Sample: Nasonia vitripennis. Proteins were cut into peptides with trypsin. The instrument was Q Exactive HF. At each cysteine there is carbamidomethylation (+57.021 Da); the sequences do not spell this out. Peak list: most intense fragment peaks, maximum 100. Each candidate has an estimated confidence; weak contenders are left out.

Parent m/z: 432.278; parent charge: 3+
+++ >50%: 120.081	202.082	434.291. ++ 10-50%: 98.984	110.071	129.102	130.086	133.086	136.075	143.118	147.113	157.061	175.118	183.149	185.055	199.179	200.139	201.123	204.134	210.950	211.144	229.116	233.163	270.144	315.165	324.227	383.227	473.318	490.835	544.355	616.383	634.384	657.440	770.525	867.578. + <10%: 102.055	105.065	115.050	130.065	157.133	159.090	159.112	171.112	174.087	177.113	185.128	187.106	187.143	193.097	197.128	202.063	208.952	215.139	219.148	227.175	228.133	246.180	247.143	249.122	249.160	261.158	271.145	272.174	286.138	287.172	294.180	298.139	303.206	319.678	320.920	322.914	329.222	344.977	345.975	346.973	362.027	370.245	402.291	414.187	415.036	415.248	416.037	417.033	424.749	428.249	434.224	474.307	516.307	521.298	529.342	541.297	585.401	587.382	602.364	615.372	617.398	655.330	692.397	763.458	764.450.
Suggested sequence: SNIIPLIAGLRK
Certainty: firm
Modified residues: none; Formula: C59H107N17O15; Calculated mass: 1293.8133 Da; Intensity explained: 39%; Backbone bonds with an ion: 8 of 11; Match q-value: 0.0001; Precursor neutral mass: 1293.812 Da
Annotation:
y1	147.11
y4	473.32
y5	544.36
y6	657.44
y6^2	329.22
y7	770.53
y8	867.58
y8^2	434.29
y9^2	490.84
b2	202.08
b3	315.17
b4	428.25
y1-H2O	129.10
y1-NH3	130.09
y3-NH3^2	200.14
b2-NH3	185.06
b3-NH3	298.14
a2	174.09
a3	287.17
int(IIP)	324.23